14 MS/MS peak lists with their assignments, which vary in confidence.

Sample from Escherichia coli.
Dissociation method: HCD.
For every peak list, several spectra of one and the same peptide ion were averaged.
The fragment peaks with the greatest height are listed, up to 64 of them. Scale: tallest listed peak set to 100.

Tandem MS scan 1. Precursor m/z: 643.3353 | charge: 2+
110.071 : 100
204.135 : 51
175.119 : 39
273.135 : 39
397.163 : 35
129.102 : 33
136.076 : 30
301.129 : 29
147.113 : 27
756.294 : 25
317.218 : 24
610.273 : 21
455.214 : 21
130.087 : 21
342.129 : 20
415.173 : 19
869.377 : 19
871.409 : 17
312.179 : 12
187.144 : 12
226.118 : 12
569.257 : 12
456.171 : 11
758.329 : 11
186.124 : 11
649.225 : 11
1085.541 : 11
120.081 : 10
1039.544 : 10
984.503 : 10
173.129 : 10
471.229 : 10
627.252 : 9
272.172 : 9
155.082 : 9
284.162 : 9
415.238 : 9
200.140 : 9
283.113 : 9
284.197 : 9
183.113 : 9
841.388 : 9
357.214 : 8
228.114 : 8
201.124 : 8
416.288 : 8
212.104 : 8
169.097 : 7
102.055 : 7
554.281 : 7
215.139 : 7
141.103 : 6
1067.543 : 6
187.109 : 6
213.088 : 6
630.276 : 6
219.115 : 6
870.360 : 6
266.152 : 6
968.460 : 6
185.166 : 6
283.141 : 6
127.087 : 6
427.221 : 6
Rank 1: N(deam)N(deam)PLLVGESGVGK
Confidence: probable
Other contenders: none
Identified fragments: immonium E (102.055) | y1-H2O (129.102) | y1-NH3 (130.087) | y1 (147.113) | y2-H2O (186.124) | y2-NH3 (187.109) | y2 (204.135) | b5 (554.281)

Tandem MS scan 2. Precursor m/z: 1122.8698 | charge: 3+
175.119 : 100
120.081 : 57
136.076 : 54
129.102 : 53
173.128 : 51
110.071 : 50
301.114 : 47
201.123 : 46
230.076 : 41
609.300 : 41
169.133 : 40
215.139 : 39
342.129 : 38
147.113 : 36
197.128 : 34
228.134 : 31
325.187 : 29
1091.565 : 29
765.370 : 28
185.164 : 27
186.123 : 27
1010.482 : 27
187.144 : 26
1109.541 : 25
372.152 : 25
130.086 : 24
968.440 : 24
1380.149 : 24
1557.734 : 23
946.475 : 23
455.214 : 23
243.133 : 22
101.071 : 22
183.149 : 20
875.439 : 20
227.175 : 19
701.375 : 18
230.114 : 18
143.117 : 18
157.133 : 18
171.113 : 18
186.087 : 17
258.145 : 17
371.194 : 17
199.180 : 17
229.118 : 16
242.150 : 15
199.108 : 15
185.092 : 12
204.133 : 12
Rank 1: NDAAPEDIAAIVIEPVQGEGGFYASSPAFM(ox)QR
Confidence: uncertain
Other contenders: none
Identified fragments: immonium Q (101.071) | immonium F (120.081) | immonium Y (136.076) | y1 (175.119) | b2 (230.076) | b3 (301.114) | internal PVQ (325.187) | internal PED (342.129) | internal DIAA (371.194) | b4 (372.152) | internal PEDI (455.214) | y6-CH4SO (701.375) | y6 (765.370) | y8-CH4SO (875.439) | y9-CH4SO (946.475) | b10 (968.440) | y10-CH4SO (1109.541)

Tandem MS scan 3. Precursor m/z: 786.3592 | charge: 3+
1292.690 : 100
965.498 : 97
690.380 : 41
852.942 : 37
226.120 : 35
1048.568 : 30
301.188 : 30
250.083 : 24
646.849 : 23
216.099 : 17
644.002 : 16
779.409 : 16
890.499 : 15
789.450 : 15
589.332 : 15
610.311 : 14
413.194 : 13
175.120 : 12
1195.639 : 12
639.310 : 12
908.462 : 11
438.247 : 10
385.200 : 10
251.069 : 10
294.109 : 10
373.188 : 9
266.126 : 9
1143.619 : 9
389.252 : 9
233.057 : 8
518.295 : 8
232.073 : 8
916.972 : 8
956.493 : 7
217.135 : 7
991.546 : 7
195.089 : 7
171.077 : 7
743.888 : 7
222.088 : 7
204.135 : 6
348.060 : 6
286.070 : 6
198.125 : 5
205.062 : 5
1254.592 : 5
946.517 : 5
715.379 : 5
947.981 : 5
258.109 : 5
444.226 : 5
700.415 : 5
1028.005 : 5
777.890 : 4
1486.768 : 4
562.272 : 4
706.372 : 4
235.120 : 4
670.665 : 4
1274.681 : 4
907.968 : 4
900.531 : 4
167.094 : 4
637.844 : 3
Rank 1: MT(ph)N(deam)PQFAGHPFGTTVTAETLR
Confidence: secure
Other contenders: none
Identified fragments: internal GH-CO (167.094) | y1 (175.120) | internal GH (195.089) | internal PQ-CO (198.125) | internal PQ (226.120) | internal HP (235.120) | internal AGH (266.126) | internal PQF (373.188) | y3 (389.252) | internal FAGH (413.194) | internal PQFA (444.226) | y4 (518.295) | y5 (589.332) | y12-H2O^2 (637.844) | y18^3 (644.002) | y12^2 (646.849) | y6 (690.380) | y13-H2O^2 (706.372) | y13^2 (715.379) | y14^2 (743.888) | y15^2 (779.409) | y7 (789.450) | y16^2 (852.942) | y8 (890.499) | y17-H2O^2 (907.968) | y17-NH3^2 (908.462) | y17^2 (916.972) | y18-H2O^2 (956.493) | y18^2 (965.498) | y9 (991.546) | y10 (1048.568) | y11 (1195.639) | y12-H2O (1274.681) | y12 (1292.690) | y14 (1486.768)

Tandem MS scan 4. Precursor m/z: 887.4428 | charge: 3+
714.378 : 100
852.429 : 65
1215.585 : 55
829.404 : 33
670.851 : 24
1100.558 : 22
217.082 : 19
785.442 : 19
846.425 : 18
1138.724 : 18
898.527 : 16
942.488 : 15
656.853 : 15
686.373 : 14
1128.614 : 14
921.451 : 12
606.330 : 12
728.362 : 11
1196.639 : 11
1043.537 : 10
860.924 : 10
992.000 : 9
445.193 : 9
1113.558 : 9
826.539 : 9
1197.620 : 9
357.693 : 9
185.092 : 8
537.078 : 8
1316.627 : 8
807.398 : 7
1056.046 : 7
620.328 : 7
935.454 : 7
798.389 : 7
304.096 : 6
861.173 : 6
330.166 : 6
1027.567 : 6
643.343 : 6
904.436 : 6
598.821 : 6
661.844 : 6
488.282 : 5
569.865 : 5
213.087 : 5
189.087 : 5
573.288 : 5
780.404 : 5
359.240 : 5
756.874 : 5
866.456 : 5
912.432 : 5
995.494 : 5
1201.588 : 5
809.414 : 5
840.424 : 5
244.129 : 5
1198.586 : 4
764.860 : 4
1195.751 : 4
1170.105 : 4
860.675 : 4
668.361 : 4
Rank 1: NADTKLPN(deam)GANYGFPVSTMHIVANK
Confidence: uncertain
Other contenders: NADTKLPNGANYGFPVSTMHIVAN(deam)K, outside chance; NADTKLPNGAN(deam)YGFPVSTMHIVANK, outside chance
The site of the modification is ambiguous.
Identified fragments (top candidate): y2-NH3 (244.129) | y11^2 (598.821) | b6 (643.343) | y16-NH3^2 (866.456) | b9 (912.432) | y11 (1196.639)

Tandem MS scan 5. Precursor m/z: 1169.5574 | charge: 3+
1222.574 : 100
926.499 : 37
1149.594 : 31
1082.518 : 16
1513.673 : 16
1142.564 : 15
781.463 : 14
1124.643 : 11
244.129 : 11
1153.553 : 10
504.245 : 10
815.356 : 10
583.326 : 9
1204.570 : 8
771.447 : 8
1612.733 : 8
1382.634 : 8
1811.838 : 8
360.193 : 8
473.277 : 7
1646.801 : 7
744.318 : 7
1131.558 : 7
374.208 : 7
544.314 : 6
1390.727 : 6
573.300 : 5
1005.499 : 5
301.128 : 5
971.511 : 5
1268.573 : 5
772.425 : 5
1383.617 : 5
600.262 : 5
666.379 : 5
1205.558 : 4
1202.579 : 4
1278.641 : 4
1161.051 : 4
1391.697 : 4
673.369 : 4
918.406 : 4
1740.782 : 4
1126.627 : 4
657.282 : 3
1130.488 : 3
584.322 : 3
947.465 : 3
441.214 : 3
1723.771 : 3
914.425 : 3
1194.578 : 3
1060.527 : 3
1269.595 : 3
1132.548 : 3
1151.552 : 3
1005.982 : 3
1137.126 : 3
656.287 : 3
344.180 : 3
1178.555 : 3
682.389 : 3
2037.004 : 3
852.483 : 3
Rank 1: NMLHPM(ox)ETPRVPYIAQVMNDAPAVASTDYMK
Confidence: favoured
Other contenders: NM(ox)LHPMETPRVPYIAQVMNDAPAVASTDYMK, outside chance
The site of the modification is ambiguous.
Identified fragments (top candidate): internal VPY (360.193) | internal PYI (374.208) | y3 (441.214) | internal VPYI (473.277) | internal PYIAQ (573.300) | y5 (657.282) | y6 (744.318) | y7 (815.356) | y8 (914.425) | y10 (1082.518) | y21^2 (1142.564) | y11 (1153.553) | b21-NH3^2 (1204.570) | b10-H2O (1205.558) | y12 (1268.573) | y12 13C (1269.595) | y13 (1382.634) | y13 13C (1383.617) | y14 (1513.673) | y15 (1612.733) | y16-NH3 (1723.771) | y16 (1740.782) | y17 (1811.838)

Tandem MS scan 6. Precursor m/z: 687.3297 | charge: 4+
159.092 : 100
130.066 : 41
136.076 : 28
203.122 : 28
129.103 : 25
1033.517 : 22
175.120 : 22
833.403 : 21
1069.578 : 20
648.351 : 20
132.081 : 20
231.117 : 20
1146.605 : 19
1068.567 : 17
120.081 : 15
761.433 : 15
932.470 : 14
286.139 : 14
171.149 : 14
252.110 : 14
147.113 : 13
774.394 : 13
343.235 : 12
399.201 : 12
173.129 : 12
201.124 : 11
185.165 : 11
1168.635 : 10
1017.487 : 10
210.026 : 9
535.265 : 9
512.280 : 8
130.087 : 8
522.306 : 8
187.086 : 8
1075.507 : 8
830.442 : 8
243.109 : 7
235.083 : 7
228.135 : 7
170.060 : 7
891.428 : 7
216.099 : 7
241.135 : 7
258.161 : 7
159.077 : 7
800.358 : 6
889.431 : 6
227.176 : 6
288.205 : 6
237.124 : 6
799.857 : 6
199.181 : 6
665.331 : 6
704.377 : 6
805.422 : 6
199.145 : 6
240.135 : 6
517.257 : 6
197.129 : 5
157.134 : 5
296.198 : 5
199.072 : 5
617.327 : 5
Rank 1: NHPSVIIWSLGN(deam)ESGHGAN(deam)HDALYR
Confidence: probable
Other contenders: none
Identified fragments: immonium Y (136.076) | immonium W (159.092) | y1 (175.120) | b2-NH3 (235.083) | b2 (252.110) | internal LGN(deam) (286.139) | b5-H2O (517.257) | y4 (522.306) | b5 (535.265) | b6 (648.351) | b7 (761.433) | y6 (774.394) | y15^2 (800.358) | y7 (889.431) | y9 (1017.487)

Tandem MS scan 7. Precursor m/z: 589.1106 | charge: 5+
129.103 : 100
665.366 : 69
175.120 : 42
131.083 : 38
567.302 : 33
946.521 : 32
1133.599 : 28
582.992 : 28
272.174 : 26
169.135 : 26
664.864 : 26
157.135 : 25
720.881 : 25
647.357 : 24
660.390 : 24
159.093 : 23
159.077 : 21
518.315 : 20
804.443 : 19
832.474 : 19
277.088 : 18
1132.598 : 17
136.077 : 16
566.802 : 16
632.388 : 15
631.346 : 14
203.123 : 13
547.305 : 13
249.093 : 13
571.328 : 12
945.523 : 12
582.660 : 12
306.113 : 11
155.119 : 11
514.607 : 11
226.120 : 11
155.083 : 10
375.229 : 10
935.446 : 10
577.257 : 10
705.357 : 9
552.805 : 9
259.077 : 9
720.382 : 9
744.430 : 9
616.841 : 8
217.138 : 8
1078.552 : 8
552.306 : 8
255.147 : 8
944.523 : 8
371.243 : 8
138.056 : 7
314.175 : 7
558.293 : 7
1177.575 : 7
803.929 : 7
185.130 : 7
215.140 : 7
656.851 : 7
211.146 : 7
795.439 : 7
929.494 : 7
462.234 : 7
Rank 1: NAPEVAILGVSKSAM(ox)EPVWNGKEFVPR
Confidence: probable
Other contenders: none
Identified fragments: immonium W (159.093) | y1 (175.120) | a3 (255.147) | y2 (272.174) | internal SAM(ox) (306.113) | y3 (371.243) | internal GKEF (462.234) | y4 (518.315) | y9-NH3^2 (558.293) | y9^2 (566.802) | y5 (647.357) | y11^2 (664.864) | y12-H2O^2 (720.382) | y7 (832.474) | y8-NH3 (929.494) | y8 (946.521) | y9 (1132.598)

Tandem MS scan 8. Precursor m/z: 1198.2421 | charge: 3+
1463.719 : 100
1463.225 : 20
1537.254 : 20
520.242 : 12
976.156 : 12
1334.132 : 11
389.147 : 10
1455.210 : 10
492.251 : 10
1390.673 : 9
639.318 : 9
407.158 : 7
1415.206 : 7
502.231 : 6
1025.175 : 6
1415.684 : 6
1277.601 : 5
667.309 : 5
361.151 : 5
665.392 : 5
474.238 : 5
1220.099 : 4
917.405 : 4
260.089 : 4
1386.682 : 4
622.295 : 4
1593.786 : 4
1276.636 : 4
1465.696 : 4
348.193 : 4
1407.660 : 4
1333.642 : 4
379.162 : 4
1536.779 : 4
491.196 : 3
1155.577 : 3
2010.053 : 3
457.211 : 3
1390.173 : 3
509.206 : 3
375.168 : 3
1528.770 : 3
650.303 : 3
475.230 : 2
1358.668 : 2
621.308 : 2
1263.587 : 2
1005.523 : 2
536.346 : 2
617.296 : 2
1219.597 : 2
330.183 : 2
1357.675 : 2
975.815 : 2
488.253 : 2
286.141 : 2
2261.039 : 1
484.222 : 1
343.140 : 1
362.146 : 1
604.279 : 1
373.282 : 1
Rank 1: N(deam)GSFLFPGGYIEN(deam)ADLSSYRPITSHSDEYLIK
Confidence: probable
Other contenders: none
Identified fragments: b3 (260.089) | internal SFL-H2O (330.183) | internal SFL (348.193) | y3 (373.282) | internal PGGY (375.168) | a4 (379.162) | b4-H2O (389.147) | b4 (407.158) | internal PGGYI (488.253) | a5 (492.251) | b5-H2O (502.231) | b5 (520.242) | y4 (536.346) | internal PGGYIE (617.296) | a6 (639.318) | y5 (665.392) | b6 (667.309) | y20^2 (1155.577) | y21^2 (1220.099) | y22^2 (1276.636) | y24^2 (1386.682) | y25^2 (1415.206) | y26-NH3^2 (1455.210) | y26^2 (1463.719) | y27^2 (1537.254) | y28^2 (1593.786)

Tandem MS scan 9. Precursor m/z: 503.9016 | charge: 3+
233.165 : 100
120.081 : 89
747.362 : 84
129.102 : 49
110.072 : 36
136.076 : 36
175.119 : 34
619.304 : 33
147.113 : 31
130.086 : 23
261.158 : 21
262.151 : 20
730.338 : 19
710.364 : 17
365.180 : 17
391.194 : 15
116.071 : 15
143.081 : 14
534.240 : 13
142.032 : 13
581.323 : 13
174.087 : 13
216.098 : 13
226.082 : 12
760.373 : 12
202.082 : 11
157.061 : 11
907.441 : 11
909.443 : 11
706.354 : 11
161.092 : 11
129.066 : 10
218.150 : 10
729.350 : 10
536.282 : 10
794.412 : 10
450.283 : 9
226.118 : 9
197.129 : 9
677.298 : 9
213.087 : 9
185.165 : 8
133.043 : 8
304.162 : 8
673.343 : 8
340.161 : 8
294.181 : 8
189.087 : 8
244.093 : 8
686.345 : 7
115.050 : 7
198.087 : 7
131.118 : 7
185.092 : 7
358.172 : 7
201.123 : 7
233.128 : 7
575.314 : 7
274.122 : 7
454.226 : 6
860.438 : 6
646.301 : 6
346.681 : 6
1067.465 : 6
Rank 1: NSQLC(cam)FSHNQFK
Confidence: secure
Other contenders: none
Identified fragments: immonium H (110.072) | immonium F (120.081) | y1-H2O (129.102) | y1-NH3 (130.086) | immonium C(cam) (133.043) | y1 (147.113) | a2 (174.087) | b2 (202.082) | y2 (294.181) | y7^2 (454.226) | y8^2 (534.240) | y4 (536.282) | y10-NH3^2 (646.301) | y5 (673.343) | y6 (760.373) | y7 (907.441) | y8 (1067.465)

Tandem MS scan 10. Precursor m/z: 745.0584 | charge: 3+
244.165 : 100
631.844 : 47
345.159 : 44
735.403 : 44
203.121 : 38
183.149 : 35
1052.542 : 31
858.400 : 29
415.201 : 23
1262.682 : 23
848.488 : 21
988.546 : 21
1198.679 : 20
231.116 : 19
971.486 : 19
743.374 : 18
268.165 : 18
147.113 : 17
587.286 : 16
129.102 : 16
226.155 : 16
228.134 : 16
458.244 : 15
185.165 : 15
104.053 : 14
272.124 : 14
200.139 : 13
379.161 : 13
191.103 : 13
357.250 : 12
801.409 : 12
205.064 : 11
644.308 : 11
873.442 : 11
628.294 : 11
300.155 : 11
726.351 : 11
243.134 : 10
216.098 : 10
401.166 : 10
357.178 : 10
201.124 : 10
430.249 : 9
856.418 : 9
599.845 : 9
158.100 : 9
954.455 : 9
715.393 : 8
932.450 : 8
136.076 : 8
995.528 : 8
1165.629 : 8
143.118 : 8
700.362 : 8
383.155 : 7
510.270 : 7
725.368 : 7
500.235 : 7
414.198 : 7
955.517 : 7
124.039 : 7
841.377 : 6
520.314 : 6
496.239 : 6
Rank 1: MVNLEGVDIPLGM(ox)ISQYLPK
Confidence: secure
Other contenders: none
Identified fragments: immonium M (104.053) | y1-H2O (129.102) | immonium Y (136.076) | y1 (147.113) | internal NL-CO (200.139) | internal IS (201.124) | a2 (203.121) | internal GM(ox) (205.064) | internal SQ (216.098) | y2-H2O (226.155) | internal NL (228.134) | b2 (231.116) | internal LE (243.134) | y2 (244.165) | internal PLG (268.165) | internal GVD (272.124) | internal LEG (300.155) | b3 (345.159) | internal NLE (357.178) | y3 (357.250) | internal SQY (379.161) | internal EGVD (401.166) | internal NLEG (414.198) | internal PLGM(ox) (415.201) | a4 (430.249) | b4 (458.244) | y4 (520.314) | b5 (587.286) | y11-CH4SO^2 (599.845) | y11^2 (631.844) | b6 (644.308) | b7-H2O (725.368) | b7-NH3 (726.351) | y6 (735.403) | b7 (743.374) | b8-NH3 (841.377) | y7 (848.488) | b8 (858.400) | b9-NH3 (954.455) | b9 (971.486) | y9-CH4SO (988.546) | y8 (995.528) | y9 (1052.542) | y10 (1165.629) | y11-CH4SO (1198.679) | y11 (1262.682)

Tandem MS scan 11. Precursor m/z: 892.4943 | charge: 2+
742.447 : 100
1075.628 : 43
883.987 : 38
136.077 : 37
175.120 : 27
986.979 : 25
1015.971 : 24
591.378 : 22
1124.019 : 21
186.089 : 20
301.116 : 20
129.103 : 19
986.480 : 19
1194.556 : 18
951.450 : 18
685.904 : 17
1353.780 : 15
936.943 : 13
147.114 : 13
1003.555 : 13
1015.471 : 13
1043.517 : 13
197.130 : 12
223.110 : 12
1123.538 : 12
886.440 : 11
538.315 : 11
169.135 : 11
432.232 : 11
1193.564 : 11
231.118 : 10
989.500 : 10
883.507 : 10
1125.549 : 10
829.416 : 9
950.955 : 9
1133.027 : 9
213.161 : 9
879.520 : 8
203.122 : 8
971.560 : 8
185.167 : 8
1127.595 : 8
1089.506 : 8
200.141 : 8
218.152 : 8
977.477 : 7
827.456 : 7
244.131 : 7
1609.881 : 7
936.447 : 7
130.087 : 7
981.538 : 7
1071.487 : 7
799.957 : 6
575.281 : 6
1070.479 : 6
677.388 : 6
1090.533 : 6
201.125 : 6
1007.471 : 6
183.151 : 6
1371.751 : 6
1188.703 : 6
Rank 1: NADLPLAQAAIDRFIR
Confidence: probable
Other contenders: none
Identified fragments: y1 (175.120) | b2 (186.089) | b3 (301.116) | y4 (591.378) | y12^2 (685.904) | y13^2 (742.447) | y14^2 (799.957) | prec-NH3^2 (883.987) | y12-NH3 (1353.780) | b15 (1609.881)

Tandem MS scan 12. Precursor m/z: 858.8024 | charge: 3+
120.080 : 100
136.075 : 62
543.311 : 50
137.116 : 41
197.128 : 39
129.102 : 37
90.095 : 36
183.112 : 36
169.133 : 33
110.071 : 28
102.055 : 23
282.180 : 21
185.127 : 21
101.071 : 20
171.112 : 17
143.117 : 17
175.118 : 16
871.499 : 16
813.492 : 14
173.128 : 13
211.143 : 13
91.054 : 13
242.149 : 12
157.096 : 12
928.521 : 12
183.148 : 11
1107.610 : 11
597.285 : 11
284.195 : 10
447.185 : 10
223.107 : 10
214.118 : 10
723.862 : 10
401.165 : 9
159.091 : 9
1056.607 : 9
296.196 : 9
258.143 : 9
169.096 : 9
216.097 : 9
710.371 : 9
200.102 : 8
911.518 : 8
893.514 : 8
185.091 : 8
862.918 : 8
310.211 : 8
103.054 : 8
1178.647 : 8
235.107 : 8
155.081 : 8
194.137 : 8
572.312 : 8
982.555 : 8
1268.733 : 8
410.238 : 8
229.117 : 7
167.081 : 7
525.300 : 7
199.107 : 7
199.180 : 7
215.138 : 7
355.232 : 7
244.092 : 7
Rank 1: NEEFSLLPVVNYLKDKLSNPVR
Confidence: probable
Other contenders: none
Identified fragments: immonium E (102.055) | immonium F (120.080) | immonium Y (136.075) | y1 (175.118) | a2 (216.097) | b2 (244.092) | internal PVV (296.196) | internal LPV (310.211) | internal PVVN (410.238) | y5 (572.312) | y7 (813.492) | y15^2 (871.499) | y8 (928.521) | y9 (1056.607)

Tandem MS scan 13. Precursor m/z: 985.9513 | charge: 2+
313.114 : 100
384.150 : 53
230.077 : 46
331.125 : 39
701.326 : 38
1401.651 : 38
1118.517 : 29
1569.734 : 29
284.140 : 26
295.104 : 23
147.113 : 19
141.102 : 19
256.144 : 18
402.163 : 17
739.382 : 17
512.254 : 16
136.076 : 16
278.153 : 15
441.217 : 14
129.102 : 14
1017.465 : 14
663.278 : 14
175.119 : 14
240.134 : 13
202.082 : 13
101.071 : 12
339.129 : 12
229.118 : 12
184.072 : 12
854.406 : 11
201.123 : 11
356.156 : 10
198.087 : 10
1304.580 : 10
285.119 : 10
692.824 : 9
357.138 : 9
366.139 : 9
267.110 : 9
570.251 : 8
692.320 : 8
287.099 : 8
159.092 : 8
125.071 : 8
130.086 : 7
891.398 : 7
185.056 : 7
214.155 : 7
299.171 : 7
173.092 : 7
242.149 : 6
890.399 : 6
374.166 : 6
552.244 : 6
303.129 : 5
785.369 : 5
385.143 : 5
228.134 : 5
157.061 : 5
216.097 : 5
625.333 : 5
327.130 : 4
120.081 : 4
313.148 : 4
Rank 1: N(deam)NTAPAPWTYDNIAYMK
Confidence: uncertain
Other contenders: NN(deam)TAPAPWTYDNIAYMK, uncertain
The site of the modification is ambiguous.
Identified fragments (top candidate): y1-H2O (129.102) | y1-NH3 (130.086) | immonium Y (136.076) | y1 (147.113) | immonium W (159.092) | internal TA (173.092) | internal NT-H2O (198.087) | a2 (202.082) | internal NT (216.097) | internal NI (228.134) | b2 (230.077) | internal APA (240.134) | internal PW-CO (256.144) | y2 (278.153) | internal PW (284.140) | internal NIA (299.171) | a3 (303.129) | b3-H2O (313.114) | b3 (331.125) | a4 (374.166) | b4-H2O (384.150) | b4 (402.163) | y3 (441.217) | y4 (512.254) | b6-H2O (552.244) | b6 (570.251) | y5 (625.333) | internal PWTYD (663.278) | y11-H2O^2 (692.320) | y11-NH3^2 (692.824) | y11^2 (701.326) | y6 (739.382) | y13^2 (785.369) | y7 (854.406) | y8 (1017.465) | y9 (1118.517) | y10 (1304.580) | y11 (1401.651) | y13 (1569.734)

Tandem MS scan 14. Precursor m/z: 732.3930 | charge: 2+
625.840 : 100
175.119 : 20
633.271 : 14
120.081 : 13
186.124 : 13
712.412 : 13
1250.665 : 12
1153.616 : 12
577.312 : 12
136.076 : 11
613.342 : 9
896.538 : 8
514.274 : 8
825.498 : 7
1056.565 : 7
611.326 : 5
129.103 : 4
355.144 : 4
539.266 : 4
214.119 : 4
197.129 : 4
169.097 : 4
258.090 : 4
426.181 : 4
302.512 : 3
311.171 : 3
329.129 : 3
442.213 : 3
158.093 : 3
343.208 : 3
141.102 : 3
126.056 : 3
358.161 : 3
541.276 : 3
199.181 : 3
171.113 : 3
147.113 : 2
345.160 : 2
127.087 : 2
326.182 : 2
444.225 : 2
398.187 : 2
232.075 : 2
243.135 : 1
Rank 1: NVPPC(cam)AIVVGNPAR
Confidence: secure
Other contenders: none
Identified fragments: internal PA-CO (141.102) | y1-NH3 (158.093) | internal PA (169.097) | y1 (175.119) | a2 (186.124) | internal VP (197.129) | b2 (214.119) | internal C(cam)A (232.075) | internal PC(cam) (258.090) | b3 (311.171) | y3-NH3 (326.182) | internal PC(cam)A (329.129) | y3 (343.208) | internal C(cam)AI (345.160) | internal PPC(cam) (355.144) | internal PPC(cam)A (426.181) | internal PC(cam)AI (442.213) | internal C(cam)AIV (444.225) | y5 (514.274) | internal PPC(cam)AI (539.266) | internal PC(cam)AIV (541.276) | y11^2 (577.312) | y6 (613.342) | y12^2 (625.840) | y7 (712.412) | y8 (825.498) | y9 (896.538) | y10 (1056.565) | y11 (1153.616) | y12 (1250.665)